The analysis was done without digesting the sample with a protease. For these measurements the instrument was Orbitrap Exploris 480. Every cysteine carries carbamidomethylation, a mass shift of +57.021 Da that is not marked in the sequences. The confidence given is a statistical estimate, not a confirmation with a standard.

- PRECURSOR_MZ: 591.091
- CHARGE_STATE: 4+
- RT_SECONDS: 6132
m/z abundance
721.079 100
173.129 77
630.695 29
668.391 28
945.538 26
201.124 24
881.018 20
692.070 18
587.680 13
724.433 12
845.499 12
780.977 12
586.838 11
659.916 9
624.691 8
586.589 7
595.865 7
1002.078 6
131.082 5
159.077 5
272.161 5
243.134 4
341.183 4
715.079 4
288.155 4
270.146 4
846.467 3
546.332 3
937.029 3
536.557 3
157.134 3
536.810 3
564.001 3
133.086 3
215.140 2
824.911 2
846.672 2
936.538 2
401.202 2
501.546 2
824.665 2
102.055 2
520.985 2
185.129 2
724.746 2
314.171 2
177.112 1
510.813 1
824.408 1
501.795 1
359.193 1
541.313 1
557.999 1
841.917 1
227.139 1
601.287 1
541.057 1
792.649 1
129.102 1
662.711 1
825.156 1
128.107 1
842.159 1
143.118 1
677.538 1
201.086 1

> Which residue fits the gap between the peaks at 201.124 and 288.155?
The interval measures 87.031 and matches serine (S), residue mass 87.032.

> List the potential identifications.
- SLSAIEAELEKVAHQLQALRR-[Amidated] | 99%

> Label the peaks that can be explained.
102.06 imm. E | 131.08 internal SA-CO | 157.13 internal AI-CO | 159.08 internal SA | 173.13 a2 | 185.13 internal AI | 201.09 internal EA | 201.12 b2 | 215.14 internal IE-CO | 243.13 internal IE | 270.15 b3-H2O | 272.16 internal LSA | 288.16 b3 | 314.17 internal AIE | 341.18 b4-H2O | 359.19 b4 | 401.20 internal SAIE | 510.81 y8²⁺ | 520.99 y13³⁺ | 546.33 y9²⁺ | 564.00 y14³⁺ | 586.59 precursor-H2O⁴⁺ | 586.84 precursor-NH3⁴⁺ | 587.68 y15³⁺ | 595.87 y10²⁺ | 630.70 y16³⁺ | 659.92 y11²⁺ | 668.39 y17³⁺ | 692.07 y18³⁺ | 721.08 y19³⁺ | 724.43 y12²⁺ | 780.98 y13²⁺ | 845.50 y14²⁺ | 881.02 y15²⁺ | 936.54 y16-H2O²⁺ | 937.03 y16-NH3²⁺ | 945.54 y16²⁺ | 1002.08 y17²⁺

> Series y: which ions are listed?
y8, y9, y10, y11, y12, y13, y14, y15, y16, y17, y18 and y19.